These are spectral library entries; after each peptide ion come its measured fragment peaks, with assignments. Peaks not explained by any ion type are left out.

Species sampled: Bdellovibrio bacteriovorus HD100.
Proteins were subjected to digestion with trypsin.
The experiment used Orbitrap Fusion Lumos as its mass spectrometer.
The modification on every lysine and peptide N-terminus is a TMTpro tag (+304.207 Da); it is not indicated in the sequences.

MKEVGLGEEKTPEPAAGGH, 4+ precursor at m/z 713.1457
156.077 100 y1
213.098 54 y2
270.119 67 y3
305.214 18 whole tag
341.156 44 y4
499.303 32 b3++
509.247 82 y6
548.837 18 b4++
633.896 15 b6++
634.392 18 b6++ isotope
735.340 44 y8
1268.694 17 y10
Probability: 0.99

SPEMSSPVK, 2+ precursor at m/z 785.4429
227.102 6 internal-PE
305.214 18 whole tag
358.142 5 internal-PEM
364.251 18 a1
392.246 98 b1
451.319 64 y1
550.386 5 y2
589.825 5 y8++
590.347 5 a3
618.341 30 b3
647.440 100 y3
721.386 8 a4
734.471 35 y4
749.380 24 b4
776.436 17 p-H2O++
821.504 26 y5
836.412 24 b5
895.448 9 a6
905.435 17 b6-H2O
923.445 41 b6
952.543 21 y6
1091.569 6 a8
1119.567 24 b8
1178.639 72 y8
Probability: 0.99

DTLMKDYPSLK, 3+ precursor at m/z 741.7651
305.214 32 whole tag
420.242 25 b1
451.318 86 y1
564.402 18 y2
634.373 20 b3
656.873 100 b6++
738.405 52 b7++
748.486 89 y4
911.551 52 y5
Probability: 0.99

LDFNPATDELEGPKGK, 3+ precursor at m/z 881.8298
305.214 27 whole tag
418.298 30 b1
451.319 34 y1
508.339 30 y2
519.351 29 y4++
533.324 56 b2
547.861 57 y5++
612.383 14 y6++
766.439 16 a4
794.435 100 b4
876.159 32 p-NH3+++
925.531 26 y12++
962.523 19 b6
1037.699 13 y4
1094.716 44 y5
1178.595 16 b8
1223.755 14 y6
Probability: 0.99